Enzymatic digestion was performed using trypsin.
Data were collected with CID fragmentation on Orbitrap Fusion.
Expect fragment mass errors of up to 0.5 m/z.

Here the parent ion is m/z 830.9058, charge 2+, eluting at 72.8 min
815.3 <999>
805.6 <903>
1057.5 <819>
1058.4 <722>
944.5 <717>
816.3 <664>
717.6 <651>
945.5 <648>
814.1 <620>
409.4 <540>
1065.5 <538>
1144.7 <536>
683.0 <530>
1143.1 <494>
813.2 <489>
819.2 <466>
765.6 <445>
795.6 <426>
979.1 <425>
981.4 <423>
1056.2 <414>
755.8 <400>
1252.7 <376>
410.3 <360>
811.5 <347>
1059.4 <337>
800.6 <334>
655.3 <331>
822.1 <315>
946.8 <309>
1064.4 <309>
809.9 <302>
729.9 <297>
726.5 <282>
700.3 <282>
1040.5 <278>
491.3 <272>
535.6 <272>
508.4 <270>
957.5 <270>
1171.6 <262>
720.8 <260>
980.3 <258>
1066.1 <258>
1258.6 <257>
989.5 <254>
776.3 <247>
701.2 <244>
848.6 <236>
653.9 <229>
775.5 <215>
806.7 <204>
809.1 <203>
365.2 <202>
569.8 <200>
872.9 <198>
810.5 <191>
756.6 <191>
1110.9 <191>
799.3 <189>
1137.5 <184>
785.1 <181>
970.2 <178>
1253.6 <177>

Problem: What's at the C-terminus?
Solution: R = arginine.

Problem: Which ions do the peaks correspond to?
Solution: y3 +YAR 409.4, y4 +V 508.4, y5 +F 655.3, y6 +C[Carbamidomethyl] 815.3, y7 +E 944.5, y8 +L 1057.5, y12 2+ 729.9, y13 2+ +A 765.6, b5 491.3, b7 +LL 717.6, b11 1252.7, y8-NH3 1040.5, b7-NH3 700.3, b9-NH3 989.5, p-H2O 2+ 822.1, y6 M+1 816.3, b11 M+1 1253.6

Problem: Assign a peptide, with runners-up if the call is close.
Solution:
  MASNSLLEC[Carbamidomethyl]FVYAR (99%)

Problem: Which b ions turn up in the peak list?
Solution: b5, b7 and b11.

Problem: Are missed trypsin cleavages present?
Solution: Missed sites: 0.

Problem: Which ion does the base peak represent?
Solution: The signal at m/z 815.3 corresponds to y6, namely the last 6 residues (CFVYAR), charge 1+.